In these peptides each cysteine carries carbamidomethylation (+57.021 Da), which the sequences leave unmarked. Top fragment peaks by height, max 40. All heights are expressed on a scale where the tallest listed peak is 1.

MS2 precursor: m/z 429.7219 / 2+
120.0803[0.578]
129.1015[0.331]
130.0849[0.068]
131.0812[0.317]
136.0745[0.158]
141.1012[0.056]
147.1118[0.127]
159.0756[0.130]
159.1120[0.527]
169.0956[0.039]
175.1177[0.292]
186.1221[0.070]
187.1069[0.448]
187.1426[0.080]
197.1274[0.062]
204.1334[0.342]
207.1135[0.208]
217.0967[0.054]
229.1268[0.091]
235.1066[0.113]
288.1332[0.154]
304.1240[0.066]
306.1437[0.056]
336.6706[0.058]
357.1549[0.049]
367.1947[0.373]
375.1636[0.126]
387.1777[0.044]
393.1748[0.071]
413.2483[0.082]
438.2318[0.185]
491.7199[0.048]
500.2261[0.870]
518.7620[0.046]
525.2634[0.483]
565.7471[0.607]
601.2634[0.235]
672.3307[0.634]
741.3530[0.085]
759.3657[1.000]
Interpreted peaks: y1+ +K = 147.1118, y2+ +G = 204.1334, y3+ +Y = 367.1947, y4+ +A = 438.2318, y5+ +S = 525.2634, y6+ +F = 672.3307, y6++ = 336.6706, y7+ +S = 759.3657, b2+ +VS = 187.1069, y1-H2O+ = 129.1015, y1-NH3+ = 130.0849, y2-H2O+ = 186.1221, y7-H2O+ = 741.3530, b2-H2O+ = 169.0956, a2+ = 159.1120, int. SA-CO = 131.0812, int. SA = 159.0756, int. SF-CO = 207.1135, int. SF-H2O = 217.0967, int. SF = 235.1066, int. FSA-H2O = 288.1332, int. FSA = 306.1437, int. SFSA = 393.1748, imm(F) = 120.0803, imm(Y) = 136.0745
Top hit: VSFSAYGK
P(correct): 0.99
PTMs: none; Theoretical neutral mass: 857.4283 Da; Share of listed intensity explained: 71%; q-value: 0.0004; Precursor neutral mass: 857.429 Da; Residues whose order the peaks leave open: none

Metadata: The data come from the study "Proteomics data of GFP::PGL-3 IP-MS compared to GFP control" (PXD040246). Sample from Caenorhabditis elegans. Proteins were subjected to digestion with trypsin. For these measurements the instrument was Orbitrap Exploris 480 and fragmentation was done by HCD.